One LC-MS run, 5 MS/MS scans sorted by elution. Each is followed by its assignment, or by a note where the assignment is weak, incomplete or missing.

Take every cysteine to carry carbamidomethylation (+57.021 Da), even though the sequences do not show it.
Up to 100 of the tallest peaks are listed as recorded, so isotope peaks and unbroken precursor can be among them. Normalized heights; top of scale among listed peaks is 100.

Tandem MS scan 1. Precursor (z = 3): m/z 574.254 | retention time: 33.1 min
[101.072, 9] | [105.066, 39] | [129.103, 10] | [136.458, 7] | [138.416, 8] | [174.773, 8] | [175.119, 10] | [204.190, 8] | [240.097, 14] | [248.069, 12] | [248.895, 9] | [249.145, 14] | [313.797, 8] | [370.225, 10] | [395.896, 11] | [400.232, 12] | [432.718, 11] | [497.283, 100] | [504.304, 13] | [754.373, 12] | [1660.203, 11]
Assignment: SCQKS(ph)PAQQEPPQR
Probability: 90%
Cleavages seen: 4 of 13 | Residues the ladder does not order: S1-C2, Q3-E10, P12-Q13
Peak annotations: 101.072 -> Imm-Q, 175.119 -> y_1, 248.069 -> b_2, 249.145 -> y_4++, 400.232 -> y_3, 432.718 -> y_7-H2O++, 497.283 -> y_4

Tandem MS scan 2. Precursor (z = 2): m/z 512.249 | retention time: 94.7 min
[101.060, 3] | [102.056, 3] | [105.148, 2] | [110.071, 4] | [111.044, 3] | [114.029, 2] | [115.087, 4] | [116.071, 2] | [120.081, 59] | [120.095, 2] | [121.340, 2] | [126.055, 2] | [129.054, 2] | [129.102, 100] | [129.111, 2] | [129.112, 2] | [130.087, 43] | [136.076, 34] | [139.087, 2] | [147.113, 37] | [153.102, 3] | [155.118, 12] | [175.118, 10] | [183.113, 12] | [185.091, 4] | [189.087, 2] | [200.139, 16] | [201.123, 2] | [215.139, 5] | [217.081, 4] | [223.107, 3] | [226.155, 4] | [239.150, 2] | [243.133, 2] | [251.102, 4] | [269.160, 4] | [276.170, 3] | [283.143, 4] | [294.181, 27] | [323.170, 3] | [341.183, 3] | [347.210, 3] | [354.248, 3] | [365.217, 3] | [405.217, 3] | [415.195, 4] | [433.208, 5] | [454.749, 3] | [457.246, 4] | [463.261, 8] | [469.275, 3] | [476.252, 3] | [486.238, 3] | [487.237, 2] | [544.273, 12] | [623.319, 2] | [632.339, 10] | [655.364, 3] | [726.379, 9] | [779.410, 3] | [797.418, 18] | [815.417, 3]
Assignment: KAS(ph)ISYFK
Probability: 95%
Cleavages seen: 5 of 7 | Residues the ladder does not order: K1-A2, S3-I4
Peak annotations: 120.081 -> Imm-F, 129.102 -> y_1-H2O, 130.087 -> y_1-NH3, 136.076 -> Imm-Y, 147.113 -> y_1, 183.113 -> b_2-NH3, 200.139 -> b_2, 201.123 -> int IS, 223.107 -> int SY-CO, 251.102 -> int SY, 269.160 -> b_3-H3PO4, 276.170 -> y_2-H2O, 294.181 -> y_2, 457.246 -> y_3, 463.261 -> precursor-H3PO4++, 469.275 -> b_5-H3PO4, 544.273 -> y_4, 632.339 -> b_6-H3PO4, 726.379 -> y_6-H3PO4, 779.410 -> b_7-H3PO4, 797.418 -> y_7-H3PO4

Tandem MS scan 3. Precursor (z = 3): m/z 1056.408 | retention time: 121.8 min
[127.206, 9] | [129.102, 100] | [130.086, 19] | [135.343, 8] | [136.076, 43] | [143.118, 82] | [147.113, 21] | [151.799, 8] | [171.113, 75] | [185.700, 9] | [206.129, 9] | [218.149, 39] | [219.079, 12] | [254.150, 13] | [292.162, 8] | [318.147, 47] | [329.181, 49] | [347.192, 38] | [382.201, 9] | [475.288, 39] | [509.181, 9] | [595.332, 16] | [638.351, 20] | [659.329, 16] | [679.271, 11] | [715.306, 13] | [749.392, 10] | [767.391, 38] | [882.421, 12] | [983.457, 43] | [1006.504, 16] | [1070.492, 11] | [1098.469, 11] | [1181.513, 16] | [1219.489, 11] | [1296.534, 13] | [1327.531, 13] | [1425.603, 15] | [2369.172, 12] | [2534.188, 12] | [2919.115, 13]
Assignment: GLM(ox)AGGRPEGQYS(ph)EDEDT(ph)DTDEYKEAK
Probability: 60%
Other contenders: GLM(ox)AGGRPEGQY(ph)SEDEDT(ph)DTDEYKEAK - 25%; GLM(ox)AGGRPEGQY(ph)S(ph)EDEDTDTDEYKEAK - 10%
Same sequence; the site is what is uncertain.
Peak annotations, assuming the first: 129.102 -> y_1-H2O, 130.086 -> y_1-NH3, 136.076 -> Imm-Y, 143.118 -> a_2, 147.113 -> y_1, 171.113 -> b_2, 218.149 -> y_2, 219.079 -> int M(ox)A, 254.150 -> b_3-CH4SO, 318.147 -> b_3, 329.181 -> y_3-H2O, 347.192 -> y_3, 475.288 -> y_4, 595.332 -> b_7-CH4SO, 638.351 -> y_5, 659.329 -> b_7, 767.391 -> y_6, 882.421 -> y_7, 983.457 -> y_8, 1006.504 -> b_11-CH4SO, 1070.492 -> b_11, 1425.603 -> y_12-H3PO4

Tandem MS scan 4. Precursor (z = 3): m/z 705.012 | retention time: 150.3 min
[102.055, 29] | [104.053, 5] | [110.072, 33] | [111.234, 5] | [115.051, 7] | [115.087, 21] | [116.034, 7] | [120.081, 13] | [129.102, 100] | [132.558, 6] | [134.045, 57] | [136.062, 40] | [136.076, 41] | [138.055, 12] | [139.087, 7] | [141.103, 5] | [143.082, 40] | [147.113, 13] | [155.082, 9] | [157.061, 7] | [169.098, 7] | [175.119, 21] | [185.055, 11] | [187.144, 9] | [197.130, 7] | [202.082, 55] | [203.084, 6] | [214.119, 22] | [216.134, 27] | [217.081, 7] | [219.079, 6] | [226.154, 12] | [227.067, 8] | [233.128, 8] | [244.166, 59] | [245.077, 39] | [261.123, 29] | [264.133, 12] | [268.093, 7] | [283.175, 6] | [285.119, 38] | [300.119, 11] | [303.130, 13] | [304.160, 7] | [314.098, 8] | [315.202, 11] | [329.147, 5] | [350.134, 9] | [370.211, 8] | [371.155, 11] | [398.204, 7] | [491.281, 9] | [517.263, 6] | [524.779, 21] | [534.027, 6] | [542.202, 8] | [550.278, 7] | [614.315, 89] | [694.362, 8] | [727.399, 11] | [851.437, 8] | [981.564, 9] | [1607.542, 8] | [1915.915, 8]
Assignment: SNTISKPYIS(ph)NTLPSDAPK
Probability: 55%
Other contenders: SNTISKPY(ph)ISNTLPSDAPK - 10%; SNTIS(ph)KPYISNTLPSDAPK - 10%; SNTISKPYISNT(ph)LPSDAPK - 10%
Same sequence; the site is what is uncertain.
Peak annotations, assuming the first: 129.102 -> y_1-H2O, 136.076 -> Imm-Y, 147.113 -> y_1, 185.055 -> b_2-NH3, 202.082 -> b_2, 203.084 -> b_2 isotope, 226.154 -> y_2-H2O, 244.166 -> y_2, 285.119 -> b_3-H2O, 300.119 -> int PSD, 303.130 -> b_3, 315.202 -> y_3, 371.155 -> int PSDA, 398.204 -> b_4-H2O, 517.263 -> y_5, 614.315 -> y_6, 727.399 -> y_7

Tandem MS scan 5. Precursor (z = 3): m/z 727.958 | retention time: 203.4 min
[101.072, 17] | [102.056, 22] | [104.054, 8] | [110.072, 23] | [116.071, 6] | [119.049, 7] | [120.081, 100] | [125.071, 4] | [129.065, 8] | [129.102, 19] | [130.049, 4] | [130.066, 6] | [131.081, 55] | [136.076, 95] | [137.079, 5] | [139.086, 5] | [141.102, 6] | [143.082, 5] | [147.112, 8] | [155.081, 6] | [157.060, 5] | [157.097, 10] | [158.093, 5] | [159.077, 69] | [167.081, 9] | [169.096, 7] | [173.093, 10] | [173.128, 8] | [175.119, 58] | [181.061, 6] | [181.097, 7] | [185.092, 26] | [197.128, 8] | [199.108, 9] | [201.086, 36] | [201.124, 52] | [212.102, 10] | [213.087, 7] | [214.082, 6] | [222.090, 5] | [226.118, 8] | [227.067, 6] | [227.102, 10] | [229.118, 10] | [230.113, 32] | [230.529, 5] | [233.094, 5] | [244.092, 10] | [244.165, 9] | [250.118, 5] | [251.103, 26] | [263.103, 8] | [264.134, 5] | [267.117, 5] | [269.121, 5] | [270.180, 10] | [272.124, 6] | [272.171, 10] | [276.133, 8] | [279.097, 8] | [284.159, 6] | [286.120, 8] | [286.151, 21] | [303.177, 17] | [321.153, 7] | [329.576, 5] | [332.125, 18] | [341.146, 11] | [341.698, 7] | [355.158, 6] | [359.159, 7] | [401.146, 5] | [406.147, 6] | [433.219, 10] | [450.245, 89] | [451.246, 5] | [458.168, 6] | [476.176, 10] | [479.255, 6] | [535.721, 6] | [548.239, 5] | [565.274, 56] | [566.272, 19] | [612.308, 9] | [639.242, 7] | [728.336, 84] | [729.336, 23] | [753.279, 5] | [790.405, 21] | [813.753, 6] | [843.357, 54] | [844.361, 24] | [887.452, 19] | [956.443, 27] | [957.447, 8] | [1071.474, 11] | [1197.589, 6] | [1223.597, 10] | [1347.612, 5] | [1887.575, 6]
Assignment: SAAEMYGSS(ph)FDLDYDFQR
Probability: 45%
Other contenders: SAAEMYGS(ph)SFDLDYDFQR - 40%; SAAEMY(ph)GSSFDLDYDFQR - 5%
Same sequence; the site is what is uncertain.
Peak annotations, assuming the first: 101.072 -> Imm-Q, 102.056 -> Imm-E, 104.054 -> Imm-M, 120.081 -> Imm-F, 131.081 -> a_2, 136.076 -> Imm-Y, 137.079 -> Imm-Y isotope, 143.082 -> int AA, 158.093 -> y_1-NH3, 159.077 -> b_2, 173.093 -> int AE-CO, 175.119 -> y_1, 201.086 -> int AE, 201.124 -> int DL-CO, 212.102 -> b_3-H2O, 229.118 -> int DL, 230.113 -> b_3, 251.103 -> int DY-CO, 263.103 -> int FD, 272.124 -> int AAE, 276.133 -> int FQ, 279.097 -> int DY, 286.151 -> y_2-NH3, 303.177 -> y_2, 332.125 -> int AEM, 341.146 -> b_4-H2O, 359.159 -> b_4, 433.219 -> y_3-NH3, 450.245 -> y_3, 451.246 -> y_3 isotope, 548.239 -> y_4-NH3, 565.274 -> y_4, 843.357 -> y_6, 844.361 -> y_6 isotope, 956.443 -> y_7, 957.447 -> y_7 isotope, 1071.474 -> y_8

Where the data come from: Origin (species): Homo sapiens. Cells lysed in guanidine HCl, trypsin digested, desalted on C18, phosphopeptides enriched by Fe3+-IMAC; nanoLC 3.5 h gradient on C18, Q Exactive Plus, data-dependent HCD, label-free. Conditions of this sample: health: multiple myeloma; strain: MM.1S; extract: phosphopeptide enrichment (Fe3+-IMAC). The protease used was trypsin. Run on Q Exactive Plus, fragmented with HCD.